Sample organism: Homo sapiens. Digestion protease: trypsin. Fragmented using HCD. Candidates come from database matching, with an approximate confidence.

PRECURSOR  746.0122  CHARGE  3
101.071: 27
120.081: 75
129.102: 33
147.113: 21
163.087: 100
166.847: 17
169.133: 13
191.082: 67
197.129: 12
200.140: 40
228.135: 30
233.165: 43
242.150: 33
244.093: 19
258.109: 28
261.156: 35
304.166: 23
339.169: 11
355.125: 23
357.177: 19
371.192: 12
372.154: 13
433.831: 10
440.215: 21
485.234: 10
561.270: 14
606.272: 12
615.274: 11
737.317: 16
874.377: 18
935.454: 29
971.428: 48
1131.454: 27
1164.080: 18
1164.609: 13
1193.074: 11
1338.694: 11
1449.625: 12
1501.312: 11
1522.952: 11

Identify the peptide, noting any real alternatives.
[Carbamyl]-FIQENIFGIC[Carbamidomethyl]PHMTEDNK, probability 99%

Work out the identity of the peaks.
a1	163.09
Imm-F	120.08
b1	191.08
y8	971.43
NI-CO internal	200.14
y2	261.16
IQ internal	242.15
y1-H2O	129.10
NI internal	228.14
b7	935.45
QE internal	258.11
Imm-Q	101.07
y9	1131.45
b2	304.17
y1	147.11
ENI internal	357.18
EN internal	244.09
y7	874.38
y6	737.32
b4	561.27
QEN internal	372.15
IQE internal	371.19
y5	606.27
ENI-H2O internal	339.17
IQEN internal	485.23